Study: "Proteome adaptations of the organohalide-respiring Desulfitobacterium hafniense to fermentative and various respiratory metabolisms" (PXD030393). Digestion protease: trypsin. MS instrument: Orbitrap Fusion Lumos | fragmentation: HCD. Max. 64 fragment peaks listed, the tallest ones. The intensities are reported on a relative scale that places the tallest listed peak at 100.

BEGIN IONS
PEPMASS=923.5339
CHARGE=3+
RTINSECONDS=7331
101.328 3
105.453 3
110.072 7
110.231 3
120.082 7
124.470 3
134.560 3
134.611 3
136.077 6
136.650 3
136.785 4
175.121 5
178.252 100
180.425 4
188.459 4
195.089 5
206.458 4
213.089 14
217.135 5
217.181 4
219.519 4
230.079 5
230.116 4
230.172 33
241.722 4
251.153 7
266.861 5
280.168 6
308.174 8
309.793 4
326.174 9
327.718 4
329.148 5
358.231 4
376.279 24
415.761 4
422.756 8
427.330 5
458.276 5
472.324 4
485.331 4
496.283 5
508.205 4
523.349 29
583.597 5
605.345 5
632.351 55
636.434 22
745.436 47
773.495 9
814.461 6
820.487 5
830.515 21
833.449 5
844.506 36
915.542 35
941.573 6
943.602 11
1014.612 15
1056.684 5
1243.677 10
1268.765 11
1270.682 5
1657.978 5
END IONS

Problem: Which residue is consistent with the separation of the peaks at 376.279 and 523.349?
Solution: The peaks are 147.070 apart, matching phenylalanine (F) with residue mass 147.068.

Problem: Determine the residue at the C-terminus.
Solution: Lysine, i.e. K.

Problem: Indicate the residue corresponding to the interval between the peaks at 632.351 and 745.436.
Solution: The difference is 113.085, which corresponds to leucine or isoleucine (L/I), residue mass 113.084.

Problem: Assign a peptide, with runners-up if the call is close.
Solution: [TMT6plex]-SSLDIVAVNDLGSPDLLGHLFK[TMT6plex] (confident)

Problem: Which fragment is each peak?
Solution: [(632.351, "b4"), (745.436, "b5"), (844.506, "b6"), (915.542, "b7"), (230.172, "whole tag"), (523.349, "y2"), (376.279, "y1"), (636.434, "y3"), (830.515, "y5"), (1014.612, "b8"), (213.089, "internal-PD"), (1268.765, "y9"), (943.602, "y6"), (1243.677, "b10"), (773.495, "y4"), (326.174, "internal-PDL"), (308.174, "internal-LGH"), (110.072, "imm(H)"), (251.153, "internal-HL"), (120.082, "imm(F)"), (230.079, "internal-ND"), (1056.684, "y7"), (496.283, "internal-PDLLG"), (195.089, "internal-GH"), (329.148, "internal-VND"), (415.761, "y5(2+)")]

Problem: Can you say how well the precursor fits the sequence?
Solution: From the calculated m/z, 923.5248, an error of +9.9 ppm follows.